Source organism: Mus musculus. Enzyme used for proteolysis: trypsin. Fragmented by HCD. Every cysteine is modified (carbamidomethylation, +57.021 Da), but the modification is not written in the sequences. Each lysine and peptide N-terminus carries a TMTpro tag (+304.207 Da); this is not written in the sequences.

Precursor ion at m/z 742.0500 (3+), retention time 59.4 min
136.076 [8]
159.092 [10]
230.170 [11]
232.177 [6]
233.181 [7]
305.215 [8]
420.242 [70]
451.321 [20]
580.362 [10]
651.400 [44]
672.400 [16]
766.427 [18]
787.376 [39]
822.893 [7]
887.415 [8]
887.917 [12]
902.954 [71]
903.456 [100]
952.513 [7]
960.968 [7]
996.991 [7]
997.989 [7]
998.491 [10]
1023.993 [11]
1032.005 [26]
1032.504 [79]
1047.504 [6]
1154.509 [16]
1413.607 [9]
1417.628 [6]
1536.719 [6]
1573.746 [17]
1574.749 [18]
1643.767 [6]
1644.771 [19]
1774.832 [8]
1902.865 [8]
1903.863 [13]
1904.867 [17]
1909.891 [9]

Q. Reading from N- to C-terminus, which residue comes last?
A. Lysine, i.e. K.

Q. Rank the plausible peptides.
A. DIRPYCYWDAEK
Estimated confidence: 99%
Alternatives: none in contention

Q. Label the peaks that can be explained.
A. 903.456 (y11^2+ iso1) | 902.954 (y11^2+) | 420.242 (b1) | 651.400 (y3) | 787.376 (b9^2+) | 451.321 (y1) | 1644.771 (b10) | 766.427 (y4) | 1574.749 (b9 iso1) | 1573.746 (b9) | 672.400 (b3-NH3) | 887.917 (b11^2+ iso1) | 159.092 (imm(W)) | 580.362 (y2) | 136.076 (imm(Y)) | 887.415 (b11^2+) | 305.215 (tag ion) | 952.513 (y5) | 822.893 (b10^2+)

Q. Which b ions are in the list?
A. b1, b9, b10 and b11.

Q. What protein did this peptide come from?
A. Aspartate aminotransferase, cytoplasmic (Got1, P05201), residues 155 to 166.

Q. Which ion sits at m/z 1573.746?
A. m/z 1573.746 is labelled b9, which refers to the first 9 residues (DIRPYCYWD), charge 1+.

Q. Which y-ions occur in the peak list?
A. y1, y2, y3, y4, y5 and y11.